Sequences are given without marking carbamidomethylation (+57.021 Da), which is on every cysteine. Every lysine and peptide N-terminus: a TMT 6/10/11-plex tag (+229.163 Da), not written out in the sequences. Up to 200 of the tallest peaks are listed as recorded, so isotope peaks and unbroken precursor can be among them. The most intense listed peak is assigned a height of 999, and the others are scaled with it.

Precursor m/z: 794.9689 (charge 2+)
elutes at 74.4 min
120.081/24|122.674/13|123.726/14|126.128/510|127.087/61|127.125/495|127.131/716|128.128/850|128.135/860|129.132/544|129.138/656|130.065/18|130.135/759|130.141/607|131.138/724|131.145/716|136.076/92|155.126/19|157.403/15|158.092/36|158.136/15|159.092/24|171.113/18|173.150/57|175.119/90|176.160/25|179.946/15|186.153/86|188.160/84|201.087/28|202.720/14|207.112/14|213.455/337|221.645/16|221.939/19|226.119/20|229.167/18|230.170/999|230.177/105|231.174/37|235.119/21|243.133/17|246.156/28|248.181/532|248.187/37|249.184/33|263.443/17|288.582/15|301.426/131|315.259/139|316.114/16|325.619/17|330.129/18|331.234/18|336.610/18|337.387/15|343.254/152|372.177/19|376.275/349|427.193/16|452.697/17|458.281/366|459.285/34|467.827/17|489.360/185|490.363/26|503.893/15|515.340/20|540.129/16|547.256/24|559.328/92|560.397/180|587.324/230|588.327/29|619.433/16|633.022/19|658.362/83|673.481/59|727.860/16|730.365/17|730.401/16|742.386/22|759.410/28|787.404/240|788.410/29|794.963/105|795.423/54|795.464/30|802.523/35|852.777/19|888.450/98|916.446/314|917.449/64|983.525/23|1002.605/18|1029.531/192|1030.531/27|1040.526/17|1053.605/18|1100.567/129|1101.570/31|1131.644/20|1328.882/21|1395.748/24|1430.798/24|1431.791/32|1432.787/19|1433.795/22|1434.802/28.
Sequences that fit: {"LDEAEQ(deam)LALK": "50%", "LDEAEQ(deam)IALK": "50%"}
Neutral mass: 1587.923 Da
Explained peaks (best match): 376.275 y1; 489.360 y2; 560.397 y3; 673.481 y4; 802.523 y5; 1002.605 y7; 1131.644 y8; 343.254 b1; 458.281 b2; 587.324 b3; 658.362 b4; 787.404 b5; 916.446 b6; 1029.531 b7; 1100.567 b8; 315.259 a1; 559.328 a3; 759.410 a5; 888.450 a6; 794.963 precursor^2; 201.087 internal EA; 243.133 internal Q(deam)L; 316.114 internal DEA; 330.129 internal EAE; 372.177 internal EQ(deam)L; 230.170 intact tag; 126.128 reporter ion; 127.125 reporter ion; 127.131 reporter ion; 128.128 reporter ion; 128.135 reporter ion; 129.132 reporter ion; 129.138 reporter ion; 130.135 reporter ion; 130.141 reporter ion; 131.138 reporter ion; 131.145 reporter ion; 231.174 intact tag+i; 459.285 b2+i; 490.363 y2+i; 588.327 b3+i; 788.410 b5+i; 795.464 precursor^2+i; 917.449 b6+i; 1030.531 b7+i; 1101.570 b8+i

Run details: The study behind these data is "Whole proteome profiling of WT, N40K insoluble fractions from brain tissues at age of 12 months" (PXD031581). The sample analysed here came from Mus musculus. Sample conditions: run type: fraction series; material: hippocampus; time: 12 months of age; extract: RIPA-insoluble fraction (8 M urea, 2% SDS); tmt mix: wild type and N40K transgenic; fraction: 33. The proteins were cleaved with trypsin. Spectra were acquired by HCD fragmentation; the instrument was Q Exactive HF.